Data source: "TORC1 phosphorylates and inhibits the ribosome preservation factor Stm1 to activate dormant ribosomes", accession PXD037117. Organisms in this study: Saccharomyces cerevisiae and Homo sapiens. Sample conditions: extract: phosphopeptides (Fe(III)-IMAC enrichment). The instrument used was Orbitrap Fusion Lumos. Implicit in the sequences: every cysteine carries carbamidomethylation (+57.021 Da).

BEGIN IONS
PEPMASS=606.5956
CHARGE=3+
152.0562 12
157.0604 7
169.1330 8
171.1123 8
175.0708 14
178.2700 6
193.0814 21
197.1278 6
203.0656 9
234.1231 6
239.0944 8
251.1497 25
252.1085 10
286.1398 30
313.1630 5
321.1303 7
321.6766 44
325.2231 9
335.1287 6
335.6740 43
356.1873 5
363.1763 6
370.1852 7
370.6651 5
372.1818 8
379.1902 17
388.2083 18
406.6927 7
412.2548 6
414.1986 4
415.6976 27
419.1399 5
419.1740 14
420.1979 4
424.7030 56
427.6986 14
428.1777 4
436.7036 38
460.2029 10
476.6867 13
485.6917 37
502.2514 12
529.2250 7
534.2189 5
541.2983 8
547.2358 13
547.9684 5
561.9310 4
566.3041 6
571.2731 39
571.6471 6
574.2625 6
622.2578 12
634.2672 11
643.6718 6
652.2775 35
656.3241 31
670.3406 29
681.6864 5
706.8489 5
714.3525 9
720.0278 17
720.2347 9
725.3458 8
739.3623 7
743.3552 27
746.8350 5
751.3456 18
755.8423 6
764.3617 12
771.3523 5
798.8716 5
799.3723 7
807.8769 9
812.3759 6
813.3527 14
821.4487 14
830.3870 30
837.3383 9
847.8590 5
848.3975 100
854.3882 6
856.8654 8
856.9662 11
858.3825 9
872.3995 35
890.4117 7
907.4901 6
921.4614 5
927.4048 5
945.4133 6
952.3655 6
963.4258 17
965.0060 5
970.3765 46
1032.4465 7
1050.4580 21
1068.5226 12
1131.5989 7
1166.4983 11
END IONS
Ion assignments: 169.1330 is internal PV-CO | 175.0708 is y2-H2O+ | 193.0814 is y2+ | 197.1278 is internal PV | 203.0656 is internal SD | 251.1497 is b2+ | 252.1085 is internal HN | 286.1398 is b5-H3PO4++ | 325.2231 is internal PVK | 335.1287 is b5++ | 335.6740 is b6-H3PO4++ | 379.1902 is b7-H3PO4++ | 388.2083 is b3+ | 412.2548 is internal PVKS | 415.6976 is y8-H2O++ | 419.1399 is y4-H2O+ | 419.1740 is b7-H2O++ | 424.7030 is y8++ | 428.1777 is b7++ | 436.7036 is b8-H3PO4++ | 460.2029 is internal KSED | 476.6867 is b8-H2O++ | 485.6917 is b8++ | 502.2514 is b4+ | 534.2189 is b9++ | 541.2983 is internal PVKSE | 571.2731 is b5-H3PO4+ | 634.2672 is y6-H2O+ | 652.2775 is y6+ | 656.3241 is internal PVKSED | 670.3406 is b6-H3PO4+ | 706.8489 is b13-H3PO4++ | 746.8350 is b13-H2O++ | 751.3456 is y7+ | 755.8423 is b13++ | 764.3617 is b14-H3PO4++ | 807.8769 is b15-H3PO4++ | 813.3527 is b14++ | 830.3870 is y8-H2O+ | 837.3383 is b7-H2O+ | 847.8590 is b15-H2O++ | 848.3975 is y8+ | 856.8654 is b15++ | 872.3995 is b8-H3PO4+ | 945.4133 is y9-H2O+ | 952.3655 is b8-H2O+ | 963.4258 is y9+ | 970.3765 is b8+ | 1032.4465 is y10-H2O+ | 1050.4580 is y10+ | 1068.5226 is b10-H3PO4+ | 1166.4983 is b10+
Rank 1: LHHNS[Phospho]VSDPVKSEDSS
Confidence: firm
Lower-ranked matches: none
Modified residues: phosphorylation on S5; Formula: C71H113N22O32P; Precursor error: +1.1 ppm; Matched intensity: 70%; Backbone bonds with an ion: 12 of 15; Order taken from the database: L1-H2, K11-E13